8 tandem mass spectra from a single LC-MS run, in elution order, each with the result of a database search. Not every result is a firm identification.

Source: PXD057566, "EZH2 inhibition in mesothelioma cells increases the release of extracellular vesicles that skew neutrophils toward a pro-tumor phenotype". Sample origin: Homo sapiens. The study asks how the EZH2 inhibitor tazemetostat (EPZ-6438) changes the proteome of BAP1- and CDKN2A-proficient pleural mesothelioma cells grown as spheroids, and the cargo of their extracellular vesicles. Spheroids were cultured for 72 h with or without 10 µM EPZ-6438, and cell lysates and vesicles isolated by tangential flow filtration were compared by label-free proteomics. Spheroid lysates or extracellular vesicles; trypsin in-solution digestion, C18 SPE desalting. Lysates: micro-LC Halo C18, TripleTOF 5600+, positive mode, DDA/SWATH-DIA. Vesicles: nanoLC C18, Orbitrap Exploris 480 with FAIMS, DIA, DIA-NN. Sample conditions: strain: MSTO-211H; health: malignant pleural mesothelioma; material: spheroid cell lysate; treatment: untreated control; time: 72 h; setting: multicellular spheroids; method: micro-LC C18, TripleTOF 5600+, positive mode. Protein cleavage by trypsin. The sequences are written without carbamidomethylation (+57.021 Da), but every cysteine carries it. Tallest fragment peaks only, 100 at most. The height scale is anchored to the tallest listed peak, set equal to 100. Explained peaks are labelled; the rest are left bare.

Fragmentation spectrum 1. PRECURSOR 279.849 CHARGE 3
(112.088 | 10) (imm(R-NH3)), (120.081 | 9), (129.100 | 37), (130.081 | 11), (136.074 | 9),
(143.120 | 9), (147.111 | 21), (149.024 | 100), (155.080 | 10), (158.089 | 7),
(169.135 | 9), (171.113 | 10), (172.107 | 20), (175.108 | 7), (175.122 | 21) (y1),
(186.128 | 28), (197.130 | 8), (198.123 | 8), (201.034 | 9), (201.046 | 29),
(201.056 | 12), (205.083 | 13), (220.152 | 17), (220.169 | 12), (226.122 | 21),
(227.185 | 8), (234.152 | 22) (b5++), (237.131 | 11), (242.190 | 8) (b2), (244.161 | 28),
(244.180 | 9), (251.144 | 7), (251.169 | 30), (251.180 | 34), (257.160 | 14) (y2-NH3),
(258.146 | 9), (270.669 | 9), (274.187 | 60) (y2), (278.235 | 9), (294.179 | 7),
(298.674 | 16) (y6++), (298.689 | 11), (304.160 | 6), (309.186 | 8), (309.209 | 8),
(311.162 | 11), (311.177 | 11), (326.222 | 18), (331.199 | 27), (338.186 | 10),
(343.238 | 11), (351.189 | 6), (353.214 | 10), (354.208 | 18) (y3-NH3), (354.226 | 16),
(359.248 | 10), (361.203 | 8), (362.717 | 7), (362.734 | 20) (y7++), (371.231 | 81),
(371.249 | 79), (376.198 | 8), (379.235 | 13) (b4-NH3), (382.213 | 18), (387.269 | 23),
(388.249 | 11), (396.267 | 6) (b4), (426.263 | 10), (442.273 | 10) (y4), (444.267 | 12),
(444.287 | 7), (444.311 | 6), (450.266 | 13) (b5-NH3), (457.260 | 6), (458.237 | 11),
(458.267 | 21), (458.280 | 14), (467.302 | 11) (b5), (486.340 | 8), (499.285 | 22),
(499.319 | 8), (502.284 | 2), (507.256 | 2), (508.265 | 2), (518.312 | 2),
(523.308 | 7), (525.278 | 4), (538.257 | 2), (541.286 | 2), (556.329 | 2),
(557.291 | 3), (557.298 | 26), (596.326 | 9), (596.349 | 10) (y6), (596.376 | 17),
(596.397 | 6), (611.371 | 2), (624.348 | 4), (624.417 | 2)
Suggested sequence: LKPGAPVR 0.98
Explained intensity: 17%
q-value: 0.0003

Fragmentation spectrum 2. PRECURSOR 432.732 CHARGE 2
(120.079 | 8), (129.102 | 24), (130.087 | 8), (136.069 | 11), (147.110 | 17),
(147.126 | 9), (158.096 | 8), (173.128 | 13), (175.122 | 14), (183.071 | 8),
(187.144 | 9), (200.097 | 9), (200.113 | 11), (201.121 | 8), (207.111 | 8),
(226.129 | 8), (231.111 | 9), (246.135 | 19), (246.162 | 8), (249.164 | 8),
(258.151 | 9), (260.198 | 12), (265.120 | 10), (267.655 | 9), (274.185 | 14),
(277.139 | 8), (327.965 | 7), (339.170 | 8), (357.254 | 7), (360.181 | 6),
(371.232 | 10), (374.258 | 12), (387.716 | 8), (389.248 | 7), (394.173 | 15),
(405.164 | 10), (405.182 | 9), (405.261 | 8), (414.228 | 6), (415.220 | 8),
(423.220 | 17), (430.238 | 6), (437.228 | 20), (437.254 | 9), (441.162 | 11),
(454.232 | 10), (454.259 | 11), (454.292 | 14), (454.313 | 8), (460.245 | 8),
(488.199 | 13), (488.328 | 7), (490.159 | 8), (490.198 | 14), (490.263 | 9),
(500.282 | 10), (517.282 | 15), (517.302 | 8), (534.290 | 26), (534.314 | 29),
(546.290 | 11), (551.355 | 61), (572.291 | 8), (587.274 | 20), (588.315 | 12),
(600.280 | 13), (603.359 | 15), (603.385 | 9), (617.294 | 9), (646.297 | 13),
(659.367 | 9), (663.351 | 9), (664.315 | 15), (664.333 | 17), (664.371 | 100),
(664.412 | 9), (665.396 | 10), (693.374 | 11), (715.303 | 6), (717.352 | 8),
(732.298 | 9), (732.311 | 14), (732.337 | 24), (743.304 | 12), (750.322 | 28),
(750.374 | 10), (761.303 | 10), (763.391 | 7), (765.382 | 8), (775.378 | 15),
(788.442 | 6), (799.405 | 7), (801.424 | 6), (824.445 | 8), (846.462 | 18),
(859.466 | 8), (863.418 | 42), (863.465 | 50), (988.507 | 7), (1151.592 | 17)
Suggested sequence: unknown

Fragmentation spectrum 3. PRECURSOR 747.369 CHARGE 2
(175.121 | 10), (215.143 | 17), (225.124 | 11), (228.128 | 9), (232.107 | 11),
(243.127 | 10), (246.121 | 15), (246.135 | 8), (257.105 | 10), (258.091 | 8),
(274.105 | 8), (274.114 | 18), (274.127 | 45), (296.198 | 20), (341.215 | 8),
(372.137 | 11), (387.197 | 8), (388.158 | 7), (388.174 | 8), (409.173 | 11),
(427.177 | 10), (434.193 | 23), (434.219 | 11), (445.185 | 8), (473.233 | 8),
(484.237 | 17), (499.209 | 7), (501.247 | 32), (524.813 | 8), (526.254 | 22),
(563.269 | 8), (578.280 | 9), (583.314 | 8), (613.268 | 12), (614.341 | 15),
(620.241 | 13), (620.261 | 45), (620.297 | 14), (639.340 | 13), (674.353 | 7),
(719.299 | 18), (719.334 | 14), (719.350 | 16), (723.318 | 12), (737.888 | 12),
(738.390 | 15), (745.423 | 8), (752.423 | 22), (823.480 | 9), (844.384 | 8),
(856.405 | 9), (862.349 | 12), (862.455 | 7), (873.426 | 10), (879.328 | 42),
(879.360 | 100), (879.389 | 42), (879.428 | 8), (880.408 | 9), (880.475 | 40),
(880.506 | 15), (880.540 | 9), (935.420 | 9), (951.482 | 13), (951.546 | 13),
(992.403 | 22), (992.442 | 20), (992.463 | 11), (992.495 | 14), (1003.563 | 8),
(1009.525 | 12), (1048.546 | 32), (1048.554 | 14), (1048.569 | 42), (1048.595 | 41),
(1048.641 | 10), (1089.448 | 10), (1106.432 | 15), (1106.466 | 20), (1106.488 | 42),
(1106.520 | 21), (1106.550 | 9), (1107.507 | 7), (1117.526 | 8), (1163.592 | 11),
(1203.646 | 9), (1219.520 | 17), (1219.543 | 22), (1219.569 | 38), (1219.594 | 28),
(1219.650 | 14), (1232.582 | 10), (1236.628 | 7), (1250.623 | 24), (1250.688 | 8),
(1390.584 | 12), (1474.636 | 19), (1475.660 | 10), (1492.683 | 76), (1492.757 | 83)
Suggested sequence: not identified

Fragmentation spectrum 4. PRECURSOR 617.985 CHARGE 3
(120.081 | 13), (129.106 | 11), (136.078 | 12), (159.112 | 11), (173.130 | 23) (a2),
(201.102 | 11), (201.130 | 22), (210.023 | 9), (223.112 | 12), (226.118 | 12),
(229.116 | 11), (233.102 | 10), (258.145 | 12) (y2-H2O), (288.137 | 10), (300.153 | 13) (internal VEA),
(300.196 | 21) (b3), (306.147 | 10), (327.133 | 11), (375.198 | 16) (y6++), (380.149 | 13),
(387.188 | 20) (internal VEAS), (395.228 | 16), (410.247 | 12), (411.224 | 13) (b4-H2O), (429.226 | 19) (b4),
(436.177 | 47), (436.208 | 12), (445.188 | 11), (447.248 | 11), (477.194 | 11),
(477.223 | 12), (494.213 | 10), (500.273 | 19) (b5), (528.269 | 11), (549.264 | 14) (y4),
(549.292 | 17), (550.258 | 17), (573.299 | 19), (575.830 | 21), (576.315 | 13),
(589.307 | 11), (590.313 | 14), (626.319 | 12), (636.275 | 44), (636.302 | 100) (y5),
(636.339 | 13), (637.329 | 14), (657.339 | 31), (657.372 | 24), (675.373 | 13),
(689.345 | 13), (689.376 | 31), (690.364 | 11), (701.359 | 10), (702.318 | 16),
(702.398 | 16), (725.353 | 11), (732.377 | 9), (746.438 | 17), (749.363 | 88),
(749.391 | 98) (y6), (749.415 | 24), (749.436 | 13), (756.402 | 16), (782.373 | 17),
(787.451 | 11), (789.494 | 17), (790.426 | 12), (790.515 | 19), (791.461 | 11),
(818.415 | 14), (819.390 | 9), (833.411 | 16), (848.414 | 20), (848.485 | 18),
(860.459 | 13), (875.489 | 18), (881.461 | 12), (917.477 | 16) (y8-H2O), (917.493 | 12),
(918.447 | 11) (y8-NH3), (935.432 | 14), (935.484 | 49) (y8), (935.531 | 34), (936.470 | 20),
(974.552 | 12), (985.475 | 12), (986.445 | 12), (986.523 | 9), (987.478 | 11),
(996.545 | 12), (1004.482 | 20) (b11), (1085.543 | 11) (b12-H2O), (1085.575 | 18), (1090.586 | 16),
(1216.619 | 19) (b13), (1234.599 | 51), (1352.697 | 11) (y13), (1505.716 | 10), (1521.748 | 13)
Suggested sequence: SLVEASSSGVSVLSLCEK 0.90
Explained intensity: 27%
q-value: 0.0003

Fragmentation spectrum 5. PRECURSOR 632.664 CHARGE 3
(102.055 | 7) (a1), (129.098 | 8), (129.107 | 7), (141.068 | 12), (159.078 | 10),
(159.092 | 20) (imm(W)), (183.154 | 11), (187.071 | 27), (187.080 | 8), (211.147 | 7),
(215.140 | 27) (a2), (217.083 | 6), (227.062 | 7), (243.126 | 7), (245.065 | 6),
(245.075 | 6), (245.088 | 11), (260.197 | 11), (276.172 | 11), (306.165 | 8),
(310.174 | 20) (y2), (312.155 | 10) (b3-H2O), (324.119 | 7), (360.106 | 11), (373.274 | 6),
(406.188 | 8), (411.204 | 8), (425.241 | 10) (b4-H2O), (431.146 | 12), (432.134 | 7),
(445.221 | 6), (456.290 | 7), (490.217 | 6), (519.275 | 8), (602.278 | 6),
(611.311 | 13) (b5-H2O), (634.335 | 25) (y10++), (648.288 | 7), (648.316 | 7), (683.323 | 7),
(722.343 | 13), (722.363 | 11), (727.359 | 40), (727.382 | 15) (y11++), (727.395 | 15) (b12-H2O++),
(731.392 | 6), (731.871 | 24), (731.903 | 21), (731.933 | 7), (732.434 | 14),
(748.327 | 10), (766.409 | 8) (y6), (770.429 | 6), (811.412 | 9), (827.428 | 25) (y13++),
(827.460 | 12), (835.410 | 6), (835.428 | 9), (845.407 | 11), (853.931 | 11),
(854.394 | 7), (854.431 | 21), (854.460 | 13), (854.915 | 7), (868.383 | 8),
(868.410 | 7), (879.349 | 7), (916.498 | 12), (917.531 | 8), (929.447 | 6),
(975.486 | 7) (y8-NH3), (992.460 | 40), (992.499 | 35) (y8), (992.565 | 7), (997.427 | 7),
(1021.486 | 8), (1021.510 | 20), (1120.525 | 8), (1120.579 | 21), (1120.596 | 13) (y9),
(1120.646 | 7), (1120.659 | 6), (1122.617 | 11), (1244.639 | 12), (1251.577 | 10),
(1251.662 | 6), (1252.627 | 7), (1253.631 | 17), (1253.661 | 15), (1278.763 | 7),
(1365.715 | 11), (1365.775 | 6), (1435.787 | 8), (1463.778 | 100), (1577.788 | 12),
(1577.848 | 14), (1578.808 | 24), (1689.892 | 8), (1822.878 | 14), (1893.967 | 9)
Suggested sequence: EISLWFKPEELVDYK 0.99
Explained intensity: 20%
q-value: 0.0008

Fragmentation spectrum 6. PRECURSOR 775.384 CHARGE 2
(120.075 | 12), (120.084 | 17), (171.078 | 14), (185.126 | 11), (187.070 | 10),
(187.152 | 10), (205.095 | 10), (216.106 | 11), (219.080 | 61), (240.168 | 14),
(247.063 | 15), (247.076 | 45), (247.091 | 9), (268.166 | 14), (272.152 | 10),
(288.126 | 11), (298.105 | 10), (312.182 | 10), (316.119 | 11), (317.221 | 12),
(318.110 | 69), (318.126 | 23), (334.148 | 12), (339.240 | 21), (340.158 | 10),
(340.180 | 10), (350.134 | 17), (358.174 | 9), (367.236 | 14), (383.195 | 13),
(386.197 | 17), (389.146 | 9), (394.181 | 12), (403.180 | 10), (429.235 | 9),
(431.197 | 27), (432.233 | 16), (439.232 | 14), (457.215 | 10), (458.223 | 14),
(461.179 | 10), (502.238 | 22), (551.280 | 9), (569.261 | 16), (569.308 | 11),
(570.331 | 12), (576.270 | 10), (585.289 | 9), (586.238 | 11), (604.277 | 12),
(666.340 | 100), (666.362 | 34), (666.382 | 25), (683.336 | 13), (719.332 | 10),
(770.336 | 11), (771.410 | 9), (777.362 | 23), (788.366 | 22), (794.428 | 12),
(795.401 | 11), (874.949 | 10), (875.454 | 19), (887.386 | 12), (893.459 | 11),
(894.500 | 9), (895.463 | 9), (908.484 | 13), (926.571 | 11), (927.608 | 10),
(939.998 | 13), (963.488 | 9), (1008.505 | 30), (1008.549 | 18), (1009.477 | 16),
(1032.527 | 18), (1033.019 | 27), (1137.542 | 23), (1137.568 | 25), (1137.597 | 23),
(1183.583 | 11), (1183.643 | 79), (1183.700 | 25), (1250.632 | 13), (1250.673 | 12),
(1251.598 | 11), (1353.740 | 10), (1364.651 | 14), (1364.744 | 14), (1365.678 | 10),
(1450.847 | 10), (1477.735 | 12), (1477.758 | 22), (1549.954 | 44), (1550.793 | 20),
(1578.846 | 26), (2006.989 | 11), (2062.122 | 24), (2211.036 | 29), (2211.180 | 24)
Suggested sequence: no reliable match

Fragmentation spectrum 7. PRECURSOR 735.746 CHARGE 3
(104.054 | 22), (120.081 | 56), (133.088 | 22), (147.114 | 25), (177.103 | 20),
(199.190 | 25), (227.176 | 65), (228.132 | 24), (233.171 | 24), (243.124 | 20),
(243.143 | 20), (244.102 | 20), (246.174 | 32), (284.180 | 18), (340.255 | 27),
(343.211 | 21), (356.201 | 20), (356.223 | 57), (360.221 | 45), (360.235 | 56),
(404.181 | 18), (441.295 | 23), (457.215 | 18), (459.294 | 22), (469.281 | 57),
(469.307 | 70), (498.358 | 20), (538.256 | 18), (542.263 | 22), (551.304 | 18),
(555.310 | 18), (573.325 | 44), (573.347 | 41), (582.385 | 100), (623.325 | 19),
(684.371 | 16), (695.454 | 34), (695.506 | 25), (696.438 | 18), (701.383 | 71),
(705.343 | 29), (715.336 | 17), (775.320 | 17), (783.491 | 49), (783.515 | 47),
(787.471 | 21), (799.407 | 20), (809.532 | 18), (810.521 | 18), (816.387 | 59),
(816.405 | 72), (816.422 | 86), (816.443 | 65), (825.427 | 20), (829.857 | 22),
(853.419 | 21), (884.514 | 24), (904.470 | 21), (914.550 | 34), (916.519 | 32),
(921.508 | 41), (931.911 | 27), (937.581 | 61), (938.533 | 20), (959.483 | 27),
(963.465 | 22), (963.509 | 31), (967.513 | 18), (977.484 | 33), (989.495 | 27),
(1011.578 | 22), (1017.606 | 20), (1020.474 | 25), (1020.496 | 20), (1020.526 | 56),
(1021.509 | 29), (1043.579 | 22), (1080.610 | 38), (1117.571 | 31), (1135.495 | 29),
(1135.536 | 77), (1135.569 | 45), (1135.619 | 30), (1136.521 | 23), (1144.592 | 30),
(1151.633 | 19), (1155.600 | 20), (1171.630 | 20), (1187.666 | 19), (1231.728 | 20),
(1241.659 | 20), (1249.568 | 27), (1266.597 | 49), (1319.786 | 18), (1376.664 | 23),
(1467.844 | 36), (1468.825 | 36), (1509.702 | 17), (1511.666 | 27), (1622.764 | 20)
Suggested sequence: no peptide assigned

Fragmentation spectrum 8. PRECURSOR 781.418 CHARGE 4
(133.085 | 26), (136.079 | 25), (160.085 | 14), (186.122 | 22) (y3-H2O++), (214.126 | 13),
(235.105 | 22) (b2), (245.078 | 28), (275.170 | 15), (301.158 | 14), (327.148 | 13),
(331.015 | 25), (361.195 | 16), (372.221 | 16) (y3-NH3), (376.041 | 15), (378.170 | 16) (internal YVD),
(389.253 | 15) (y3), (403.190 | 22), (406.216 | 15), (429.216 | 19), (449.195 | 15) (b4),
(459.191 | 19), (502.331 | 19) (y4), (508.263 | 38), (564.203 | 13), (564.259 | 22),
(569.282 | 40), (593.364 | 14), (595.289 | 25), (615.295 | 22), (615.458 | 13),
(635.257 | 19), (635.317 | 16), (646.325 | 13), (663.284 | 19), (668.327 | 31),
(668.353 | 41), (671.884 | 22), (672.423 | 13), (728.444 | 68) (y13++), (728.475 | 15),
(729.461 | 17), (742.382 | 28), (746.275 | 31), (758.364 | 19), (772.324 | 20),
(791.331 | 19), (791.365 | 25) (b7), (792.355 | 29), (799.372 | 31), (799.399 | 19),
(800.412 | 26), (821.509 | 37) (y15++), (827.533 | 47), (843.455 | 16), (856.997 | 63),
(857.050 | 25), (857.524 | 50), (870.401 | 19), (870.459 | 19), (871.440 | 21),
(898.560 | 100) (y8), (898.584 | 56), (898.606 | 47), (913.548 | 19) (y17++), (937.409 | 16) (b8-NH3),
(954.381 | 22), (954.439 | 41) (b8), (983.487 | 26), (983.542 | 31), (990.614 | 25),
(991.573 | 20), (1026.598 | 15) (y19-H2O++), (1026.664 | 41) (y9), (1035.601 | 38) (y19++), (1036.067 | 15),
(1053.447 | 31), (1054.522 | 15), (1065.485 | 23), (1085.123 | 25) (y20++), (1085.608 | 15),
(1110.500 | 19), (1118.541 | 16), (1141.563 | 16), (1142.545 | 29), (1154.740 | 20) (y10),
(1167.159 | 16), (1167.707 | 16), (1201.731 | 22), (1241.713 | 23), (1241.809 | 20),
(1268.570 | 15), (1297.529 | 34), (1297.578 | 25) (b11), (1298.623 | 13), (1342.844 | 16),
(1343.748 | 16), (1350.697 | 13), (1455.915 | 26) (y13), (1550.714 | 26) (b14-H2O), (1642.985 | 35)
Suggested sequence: YAVDDVQYVDEIASVLTSQKPSVLLTLR 0.90
Explained intensity: 26%
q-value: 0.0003